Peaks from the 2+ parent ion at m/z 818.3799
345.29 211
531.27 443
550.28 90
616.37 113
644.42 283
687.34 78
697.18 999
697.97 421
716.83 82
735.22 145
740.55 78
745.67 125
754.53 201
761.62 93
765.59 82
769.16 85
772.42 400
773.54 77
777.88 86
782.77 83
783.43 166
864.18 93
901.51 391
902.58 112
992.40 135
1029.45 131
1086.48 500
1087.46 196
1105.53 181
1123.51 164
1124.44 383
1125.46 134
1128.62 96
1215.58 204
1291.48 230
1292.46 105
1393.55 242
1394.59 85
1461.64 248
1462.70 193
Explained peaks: y3 +AVR (345.29); y4 +E[Carbamidomethyl] (531.27); y5 +L (644.42); y6 +Q (772.42); y7 +E (901.51); y8 +Q (1029.45); y9 +G (1086.48); y10 +E (1215.58); b5 (550.28); b7 +GQ (735.22); b8 +E (864.18); b9 +Q (992.40); b10 +L (1105.53); b11 +E[Carbamidomethyl] (1291.48); b13 +AV (1461.64); y12(2+) or y6-H2O (754.53); y6 M+1 (773.54); y7 M+1 (902.58); b11 M+1 (1292.46); b13 M+1 (1462.70)
Likeliest peptide: GAYEEGQEQLE[Carbamidomethyl]AVR
Confidence: strong
Monoisotopic mass: 1634.7536 Da
Precursor mass error: -5.1 ppm
Explained intensity: 54%
Bonds covered: 9 of 13
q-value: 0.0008
Residues whose order the peaks leave open: G1-E4, A12-V13

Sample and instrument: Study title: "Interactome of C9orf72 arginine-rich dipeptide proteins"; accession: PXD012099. The biological source of the sample is Drosophila melanogaster. Tandem affinity purification (protein G/streptavidin GSTAP tag, TEV cleavage) of dipeptide proteins from fly heads; trypsin digestion; C8 tip cleanup; nanoLC C18 90 min gradient; LTQ Orbitrap Velos top-15 DDA with CID; Mascot search. Recorded for this sample: material: brain (adult neurons); genotype: elavGS-driven polyPR (90-100 repeats) with GSTAP tag; treatment: bait: polyPR; extract: tandem affinity purification (GSTAP). Proteins were proteolysed with trypsin. Tandem mass spectra were obtained on LTQ Orbitrap Velos by means of CID fragmentation. The fragment scans are low resolution (about ±0.5 m/z).